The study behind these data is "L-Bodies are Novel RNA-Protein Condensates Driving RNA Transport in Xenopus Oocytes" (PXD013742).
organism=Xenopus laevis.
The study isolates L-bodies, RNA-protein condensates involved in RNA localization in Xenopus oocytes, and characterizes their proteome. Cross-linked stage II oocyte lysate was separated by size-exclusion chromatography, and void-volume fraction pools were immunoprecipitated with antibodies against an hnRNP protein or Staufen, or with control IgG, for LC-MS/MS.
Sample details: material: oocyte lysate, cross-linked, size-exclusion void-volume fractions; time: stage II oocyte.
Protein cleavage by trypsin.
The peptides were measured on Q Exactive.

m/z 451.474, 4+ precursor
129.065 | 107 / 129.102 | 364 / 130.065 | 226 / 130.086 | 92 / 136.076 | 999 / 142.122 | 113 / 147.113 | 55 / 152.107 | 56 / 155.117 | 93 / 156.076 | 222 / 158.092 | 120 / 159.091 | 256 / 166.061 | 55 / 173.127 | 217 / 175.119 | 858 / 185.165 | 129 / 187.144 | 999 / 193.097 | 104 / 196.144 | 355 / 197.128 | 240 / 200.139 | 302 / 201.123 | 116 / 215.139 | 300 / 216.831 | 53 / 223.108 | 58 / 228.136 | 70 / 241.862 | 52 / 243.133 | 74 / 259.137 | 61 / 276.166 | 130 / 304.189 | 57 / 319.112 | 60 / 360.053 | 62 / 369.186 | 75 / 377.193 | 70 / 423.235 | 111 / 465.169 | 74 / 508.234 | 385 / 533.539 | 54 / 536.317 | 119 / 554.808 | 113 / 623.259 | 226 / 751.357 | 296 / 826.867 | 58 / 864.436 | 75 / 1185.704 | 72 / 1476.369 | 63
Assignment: TILEEESHIKDMMAR
How sure: almost certain
Modifications: none
Theoretical neutral mass: 1801.8703 Da
Share of listed intensity explained: 41%
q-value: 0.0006
Protein: Exportin-5 (xpo5.S, A0A8J0VJT6)
Location: 149-163
Organism: Xenopus laevis
Measured neutral mass: 1801.867 Da
Residues the ladder does not order: T1-I2, L3-H8, M13-A14
Fragment matches:
ion	m/z
y1	175.12
y3	377.19
y4	508.23
y5	623.26
y6	751.36
y7	864.44
b2	215.14
y1-NH3	158.09
b2-H2O	197.13
a2	187.14
int LE	243.13